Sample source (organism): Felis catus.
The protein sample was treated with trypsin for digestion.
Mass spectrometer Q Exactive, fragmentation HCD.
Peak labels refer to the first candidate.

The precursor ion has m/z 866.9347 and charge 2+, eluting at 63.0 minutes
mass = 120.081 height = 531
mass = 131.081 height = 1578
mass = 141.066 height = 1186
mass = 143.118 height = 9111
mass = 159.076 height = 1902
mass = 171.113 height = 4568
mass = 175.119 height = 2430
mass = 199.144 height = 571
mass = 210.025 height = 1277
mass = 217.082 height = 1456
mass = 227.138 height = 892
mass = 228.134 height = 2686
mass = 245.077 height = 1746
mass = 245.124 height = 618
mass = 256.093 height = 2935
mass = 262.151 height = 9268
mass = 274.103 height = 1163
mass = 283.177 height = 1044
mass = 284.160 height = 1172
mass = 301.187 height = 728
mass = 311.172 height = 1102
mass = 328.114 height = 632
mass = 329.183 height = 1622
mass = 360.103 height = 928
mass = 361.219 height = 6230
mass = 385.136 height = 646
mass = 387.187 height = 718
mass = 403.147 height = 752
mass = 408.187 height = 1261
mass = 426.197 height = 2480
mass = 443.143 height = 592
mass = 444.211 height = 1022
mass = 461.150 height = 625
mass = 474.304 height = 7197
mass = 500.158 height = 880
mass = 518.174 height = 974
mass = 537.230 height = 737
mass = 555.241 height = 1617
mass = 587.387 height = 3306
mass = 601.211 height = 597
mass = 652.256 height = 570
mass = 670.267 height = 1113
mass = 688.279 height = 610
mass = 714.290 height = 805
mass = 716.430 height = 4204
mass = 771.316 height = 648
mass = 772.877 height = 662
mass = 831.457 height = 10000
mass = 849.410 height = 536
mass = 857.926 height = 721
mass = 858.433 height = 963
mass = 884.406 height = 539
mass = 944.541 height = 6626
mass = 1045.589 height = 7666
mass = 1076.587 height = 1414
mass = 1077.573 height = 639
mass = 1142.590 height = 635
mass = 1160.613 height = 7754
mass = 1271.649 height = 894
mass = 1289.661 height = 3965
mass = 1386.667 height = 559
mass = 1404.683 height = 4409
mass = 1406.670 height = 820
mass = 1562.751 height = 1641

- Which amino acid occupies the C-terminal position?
  The residue is arginine (R).

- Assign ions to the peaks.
  175.119 [y1] | 262.151 [y2] | 361.219 [y3] | 474.304 [y4] | 587.387 [y5] | 716.430 [y6] | 831.457 [y7] | 944.541 [y8] | 1045.589 [y9] | 1160.613 [y10] | 1289.661 [y11] | 1404.683 [y12] | 1562.751 [y14] | 171.113 [b2] | 228.134 [b3] | 329.183 [b4] | 444.211 [b5] | 688.279 [b7] | 245.124 [y2-17] | 1271.649 [y11-18] | 1386.667 [y12-18] | 772.877 [y14-18^2+] | 311.172 [b4-18] | 426.197 [b5-18] | 555.241 [b6-18] | 670.267 [b7-18] | 771.316 [b8-18] | 884.406 [b9-18] | 143.118 [a2] | 301.187 [a4] | 857.926 [precursor-18^2+] | 131.081 [internal GT-28] | 141.066 [internal GT-18] | 159.076 [internal GT] | 217.082 [internal TD] | 245.077 [internal DE] | 256.093 [internal GTD-18] | 274.103 [internal GTD] | 360.103 [internal DED] | 387.187 [internal LGTD] | 403.147 [internal GTDE] | 461.150 [internal TDED] | 858.433 [precursor-18^2+ 13C]

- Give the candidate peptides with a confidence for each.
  {"GLGTDEDTLDEILVSR": "99%"}